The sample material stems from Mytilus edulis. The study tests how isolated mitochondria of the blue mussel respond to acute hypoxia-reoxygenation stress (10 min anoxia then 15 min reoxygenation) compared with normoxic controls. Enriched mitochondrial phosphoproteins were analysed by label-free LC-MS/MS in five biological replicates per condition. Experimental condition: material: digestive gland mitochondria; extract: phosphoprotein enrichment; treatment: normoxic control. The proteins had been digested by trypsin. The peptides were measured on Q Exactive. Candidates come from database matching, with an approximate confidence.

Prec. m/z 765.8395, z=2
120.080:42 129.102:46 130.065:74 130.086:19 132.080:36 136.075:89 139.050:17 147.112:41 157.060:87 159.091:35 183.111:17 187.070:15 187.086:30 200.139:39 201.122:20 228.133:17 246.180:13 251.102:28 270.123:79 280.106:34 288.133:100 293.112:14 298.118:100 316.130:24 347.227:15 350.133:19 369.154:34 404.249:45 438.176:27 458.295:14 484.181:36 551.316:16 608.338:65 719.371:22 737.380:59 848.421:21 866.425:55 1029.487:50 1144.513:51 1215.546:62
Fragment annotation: 120.08 (Imm-F) | 129.10 (y1-H2O) | 130.09 (y1-NH3) | 136.08 (Imm-Y) | 147.11 (y1) | 159.09 (Imm-W) | 183.11 (int TV-H2O) | 187.07 (int AD) | 201.12 (int TV) | 246.18 (y2) | 288.13 (a2) | 293.11 (int YE) | 298.12 (b2-H2O) | 316.13 (b2) | 347.23 (y3) | 350.13 (int ADY) | 369.15 (b3-H2O) | 404.25 (y4) | 484.18 (b4-H2O) | 551.32 (y5) | 608.34 (y6) | 719.37 (y7-H2O) | 737.38 (y7) | 848.42 (y8-H2O) | 866.43 (y8) | 1029.49 (y9) | 1144.51 (y10) | 1215.55 (y11)
Suggested sequence: EWADYEEGFGTVK
Est. probability: 99%
Other candidates: n/a
Modifications: none
Chemical formula: C70H95N15O24
Monoisotopic mass: 1529.6674 Da
Explained intensity: 70%
Backbone bonds with an ion: 11 of 12
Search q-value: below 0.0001